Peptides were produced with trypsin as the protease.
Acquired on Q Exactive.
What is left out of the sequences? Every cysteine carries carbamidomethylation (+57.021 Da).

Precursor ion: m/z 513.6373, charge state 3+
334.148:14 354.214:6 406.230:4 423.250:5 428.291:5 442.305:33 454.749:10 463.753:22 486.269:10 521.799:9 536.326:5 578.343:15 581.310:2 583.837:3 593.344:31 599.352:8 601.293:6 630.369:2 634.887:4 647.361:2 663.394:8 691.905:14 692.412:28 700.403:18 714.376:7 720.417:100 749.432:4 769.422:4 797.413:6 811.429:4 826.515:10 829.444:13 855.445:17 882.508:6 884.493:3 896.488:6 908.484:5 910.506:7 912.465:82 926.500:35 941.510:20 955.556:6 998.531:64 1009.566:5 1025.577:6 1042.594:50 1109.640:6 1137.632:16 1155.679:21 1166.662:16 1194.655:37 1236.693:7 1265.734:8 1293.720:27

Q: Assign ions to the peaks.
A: 442.305 [y4], 826.515 [y7 +LRD], 955.556 [y8 +E], 1042.594 [y9 +S], 521.799 [y9²⁺], 1155.679 [y10 +I], 578.343 [y10²⁺], 634.887 [y11²⁺ +L], 663.394 [y12²⁺ +G], 691.905 [y13²⁺ +G], 720.417 [y14²⁺ +G], 1194.655 [b12], 1293.720 [b13 +V], 647.361 [b13²⁺], 1025.577 [y9-NH3], 1166.662 [a12], 486.269 [int. SELR]

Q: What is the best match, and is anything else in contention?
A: VGGGLISELRDPVVK 99%